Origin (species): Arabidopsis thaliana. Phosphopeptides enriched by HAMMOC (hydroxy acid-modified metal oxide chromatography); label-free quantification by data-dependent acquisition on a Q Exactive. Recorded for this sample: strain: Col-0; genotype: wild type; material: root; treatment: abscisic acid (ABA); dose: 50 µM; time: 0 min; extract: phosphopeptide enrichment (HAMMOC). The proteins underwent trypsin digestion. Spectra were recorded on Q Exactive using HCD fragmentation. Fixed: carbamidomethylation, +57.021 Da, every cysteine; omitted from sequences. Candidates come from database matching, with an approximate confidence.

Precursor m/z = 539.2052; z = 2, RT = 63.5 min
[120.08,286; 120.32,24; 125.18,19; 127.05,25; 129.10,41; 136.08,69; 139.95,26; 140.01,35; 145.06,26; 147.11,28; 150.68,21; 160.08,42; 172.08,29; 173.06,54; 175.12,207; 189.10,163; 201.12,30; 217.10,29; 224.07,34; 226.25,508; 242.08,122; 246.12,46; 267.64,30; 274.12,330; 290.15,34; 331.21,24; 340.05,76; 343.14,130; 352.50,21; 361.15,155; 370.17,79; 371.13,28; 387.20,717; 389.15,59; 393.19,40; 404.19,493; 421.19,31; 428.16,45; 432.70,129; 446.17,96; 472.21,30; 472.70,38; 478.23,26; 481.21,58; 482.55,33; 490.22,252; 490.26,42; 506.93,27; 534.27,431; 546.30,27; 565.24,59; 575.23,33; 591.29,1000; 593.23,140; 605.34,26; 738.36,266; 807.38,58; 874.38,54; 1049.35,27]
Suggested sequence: DGS[Phospho]FGFPDR [near certain, 99%]
Modifications: phosphorylation on S3 | Chemical formula: C44H61N12O18P | Calculated monoisotopic mass: 1076.3964 Da | Matched intensity: 65% | Bonds covered: 7 of 8 | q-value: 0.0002
Interpreted peaks:
y1	175.12
y2	290.15
y3	387.20
y4	534.27
y4++	267.64
y5	591.29
y6	738.36
b2	173.06
b3	340.05
y3-NH3	370.17
y7-H3PO4	807.38
y7-H3PO4++	404.19
y8-H3PO4++	432.70
b3-H3PO4	242.08
b4-H3PO4	389.15
b5-H3PO4	446.17
b6-H3PO4	593.23
a2	145.06
p-H3PO4++	490.22
F immonium	120.08